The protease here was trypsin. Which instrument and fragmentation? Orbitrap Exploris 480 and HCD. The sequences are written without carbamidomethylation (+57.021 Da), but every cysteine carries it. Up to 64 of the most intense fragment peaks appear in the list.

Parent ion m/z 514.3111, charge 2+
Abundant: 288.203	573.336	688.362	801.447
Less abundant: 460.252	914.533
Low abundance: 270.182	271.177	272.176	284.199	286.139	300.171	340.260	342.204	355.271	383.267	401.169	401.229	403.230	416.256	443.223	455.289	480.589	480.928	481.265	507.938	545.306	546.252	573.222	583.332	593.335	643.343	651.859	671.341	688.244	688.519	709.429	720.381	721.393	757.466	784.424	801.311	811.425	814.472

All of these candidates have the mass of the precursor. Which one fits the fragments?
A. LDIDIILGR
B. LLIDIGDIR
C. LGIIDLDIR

B. Tally of matched b and y ions: 2 for A, 10 for B and 4 for C.

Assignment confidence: very high, 99%
Fragment ions:
m/z 271.177: y(2)-NH3
m/z 286.139: internal DIG
m/z 288.203: y(2)
m/z 340.260: b(3)
m/z 342.204: internal LID
m/z 401.169: internal DIGD
m/z 401.229: y(7)^2
m/z 403.230: y(3)
m/z 443.223: y(4)-NH3
m/z 455.289: b(4)
m/z 460.252: y(4)
m/z 573.336: y(5)
m/z 671.341: y(6)-NH3
m/z 688.362: y(6)
m/z 784.424: y(7)-NH3
m/z 801.447: y(7)
m/z 914.533: y(8)